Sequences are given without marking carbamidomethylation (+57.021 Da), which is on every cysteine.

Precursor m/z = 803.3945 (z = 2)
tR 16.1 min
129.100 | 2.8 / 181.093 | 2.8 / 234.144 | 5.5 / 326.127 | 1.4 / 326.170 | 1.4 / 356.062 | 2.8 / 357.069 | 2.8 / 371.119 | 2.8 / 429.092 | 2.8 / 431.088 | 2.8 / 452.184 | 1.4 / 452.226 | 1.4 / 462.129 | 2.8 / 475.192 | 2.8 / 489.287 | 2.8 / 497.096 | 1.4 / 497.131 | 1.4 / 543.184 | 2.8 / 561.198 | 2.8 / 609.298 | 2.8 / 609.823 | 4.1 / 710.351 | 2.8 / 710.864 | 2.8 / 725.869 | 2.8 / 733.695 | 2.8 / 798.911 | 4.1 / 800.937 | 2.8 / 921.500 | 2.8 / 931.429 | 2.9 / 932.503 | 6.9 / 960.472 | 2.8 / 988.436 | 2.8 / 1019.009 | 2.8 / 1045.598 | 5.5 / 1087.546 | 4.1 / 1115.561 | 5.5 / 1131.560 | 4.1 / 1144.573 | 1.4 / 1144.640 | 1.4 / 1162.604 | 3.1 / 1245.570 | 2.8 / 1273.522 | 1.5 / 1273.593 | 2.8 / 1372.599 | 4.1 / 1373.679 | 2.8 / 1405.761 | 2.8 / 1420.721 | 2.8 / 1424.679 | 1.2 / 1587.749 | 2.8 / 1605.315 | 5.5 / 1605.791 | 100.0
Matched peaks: 234.144 (y2 +SK), 932.503 (y9), 1045.598 (y10 +I), 1144.640 (y11 +V), 710.351 (y13^2 +CD), 462.129 (b4), 561.198 (b5 +V), 931.429 (b8 +IKE), 988.436 (b9 +G), 1273.593 (b12 +EGV), 543.184 (b5-18), 1245.570 (a12)
Assignment: GECDVIKEGEGVVSK [99%]
Modified residues: only the fixed ones
Chemical formula: C66H112N18O26S
Calculated mass: 1604.7716 Da
Precursor error: +1.8 ppm
Intensity explained: 17%
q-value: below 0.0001
Measured neutral mass: 1604.774 Da
Stretches of unproven order: G1-E2, C3-D4, K7-E8, E10-V12, S14-K15

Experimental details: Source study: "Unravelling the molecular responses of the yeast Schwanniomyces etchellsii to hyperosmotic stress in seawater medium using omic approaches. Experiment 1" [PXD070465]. Conditions of this sample: organism: Schwanniomyces etchellsii; strain: CECT 11406; material: yeast cells. Digestion was done with trypsin. Data acquired on TripleTOF 6600+.